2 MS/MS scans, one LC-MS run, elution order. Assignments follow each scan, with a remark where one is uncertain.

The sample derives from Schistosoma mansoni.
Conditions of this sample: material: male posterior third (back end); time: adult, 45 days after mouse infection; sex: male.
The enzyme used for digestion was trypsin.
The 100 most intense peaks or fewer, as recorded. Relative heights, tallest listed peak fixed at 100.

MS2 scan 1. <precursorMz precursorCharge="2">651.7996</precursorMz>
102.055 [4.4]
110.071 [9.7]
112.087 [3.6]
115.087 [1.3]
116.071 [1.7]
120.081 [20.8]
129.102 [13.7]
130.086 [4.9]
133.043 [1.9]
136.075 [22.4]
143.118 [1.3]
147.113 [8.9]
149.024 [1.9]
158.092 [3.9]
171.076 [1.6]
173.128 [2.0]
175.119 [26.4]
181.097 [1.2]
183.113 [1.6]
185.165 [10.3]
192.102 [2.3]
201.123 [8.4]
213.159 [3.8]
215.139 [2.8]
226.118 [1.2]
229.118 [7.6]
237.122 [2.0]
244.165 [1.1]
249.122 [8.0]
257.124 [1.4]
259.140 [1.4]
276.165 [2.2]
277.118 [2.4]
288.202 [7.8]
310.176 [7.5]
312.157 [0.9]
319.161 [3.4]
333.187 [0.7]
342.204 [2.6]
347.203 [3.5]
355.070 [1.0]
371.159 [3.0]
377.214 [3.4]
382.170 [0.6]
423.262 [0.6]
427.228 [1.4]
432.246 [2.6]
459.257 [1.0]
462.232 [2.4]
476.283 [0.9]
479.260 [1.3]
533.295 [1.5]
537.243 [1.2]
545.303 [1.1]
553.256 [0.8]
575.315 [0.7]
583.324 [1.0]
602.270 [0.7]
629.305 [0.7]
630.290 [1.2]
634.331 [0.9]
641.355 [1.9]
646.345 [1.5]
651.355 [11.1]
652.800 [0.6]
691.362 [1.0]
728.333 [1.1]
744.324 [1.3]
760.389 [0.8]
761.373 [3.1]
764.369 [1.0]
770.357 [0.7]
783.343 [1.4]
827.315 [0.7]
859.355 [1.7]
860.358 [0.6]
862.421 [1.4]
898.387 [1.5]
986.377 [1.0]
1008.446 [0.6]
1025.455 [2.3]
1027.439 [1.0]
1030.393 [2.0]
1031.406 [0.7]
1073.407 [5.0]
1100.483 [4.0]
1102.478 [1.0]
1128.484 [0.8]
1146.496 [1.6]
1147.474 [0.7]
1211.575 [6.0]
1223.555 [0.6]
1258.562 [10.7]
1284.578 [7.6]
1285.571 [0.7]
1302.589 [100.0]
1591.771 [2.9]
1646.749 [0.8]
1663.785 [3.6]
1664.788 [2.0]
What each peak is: no assignments
Possible identities: unidentified

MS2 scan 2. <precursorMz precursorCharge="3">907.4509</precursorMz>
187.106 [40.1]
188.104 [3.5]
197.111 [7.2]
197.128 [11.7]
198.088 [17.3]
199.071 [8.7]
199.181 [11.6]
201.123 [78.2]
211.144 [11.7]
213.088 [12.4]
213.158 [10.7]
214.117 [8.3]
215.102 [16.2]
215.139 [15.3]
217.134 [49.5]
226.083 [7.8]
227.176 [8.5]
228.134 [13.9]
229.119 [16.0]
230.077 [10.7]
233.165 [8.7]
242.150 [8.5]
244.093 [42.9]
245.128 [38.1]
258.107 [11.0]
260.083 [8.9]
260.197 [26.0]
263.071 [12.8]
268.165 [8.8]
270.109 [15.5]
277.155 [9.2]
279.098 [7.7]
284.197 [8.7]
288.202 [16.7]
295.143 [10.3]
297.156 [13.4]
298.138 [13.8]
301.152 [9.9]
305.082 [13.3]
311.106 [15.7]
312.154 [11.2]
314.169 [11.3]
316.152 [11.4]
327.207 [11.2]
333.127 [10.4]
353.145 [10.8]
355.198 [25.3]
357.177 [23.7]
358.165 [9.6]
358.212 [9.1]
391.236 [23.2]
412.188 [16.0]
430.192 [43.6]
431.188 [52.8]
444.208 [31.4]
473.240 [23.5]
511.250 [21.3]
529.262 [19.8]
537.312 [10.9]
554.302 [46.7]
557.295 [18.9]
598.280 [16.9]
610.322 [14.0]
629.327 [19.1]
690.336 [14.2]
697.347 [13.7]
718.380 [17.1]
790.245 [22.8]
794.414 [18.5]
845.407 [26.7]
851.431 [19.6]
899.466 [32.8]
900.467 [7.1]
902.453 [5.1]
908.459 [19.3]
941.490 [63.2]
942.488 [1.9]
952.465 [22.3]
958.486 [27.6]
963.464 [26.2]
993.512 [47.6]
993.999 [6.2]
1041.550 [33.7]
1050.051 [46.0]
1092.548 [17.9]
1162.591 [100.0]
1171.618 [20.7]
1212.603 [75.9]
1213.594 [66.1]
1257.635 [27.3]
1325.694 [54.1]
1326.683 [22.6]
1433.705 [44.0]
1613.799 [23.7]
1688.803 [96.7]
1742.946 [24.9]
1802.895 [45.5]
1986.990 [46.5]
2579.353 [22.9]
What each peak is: 260.197: y_2 +IK, 391.236: y_3 +M, 554.302: y_4 +Y, 963.464: y_7 +YM(+15.99)V, 1433.705: y_11, 430.192: b_4, 529.262: b_5 +V, 899.466: y_7-CH4SO, 198.088: b_2-H2O, 199.071: b_2-NH3, 297.156: b_3-H2O, 298.138: b_3-NH3, 412.188: b_4-H2O, 511.250: b_5-H2O, 610.322: b_6-H2O, 697.347: b_7-H2O, 188.104: a_2, 900.467: y_7-CH4SO isotope
Possible identities: {"NTVDVVSVNDPFIDLEYM(+15.99)VYMIK": 0.90}
Elemental formula: C123H190N26O39S2 | Residues the ladder does not order: N1-D4, V6-F12, I13-E16, Y17-V19, I22-K23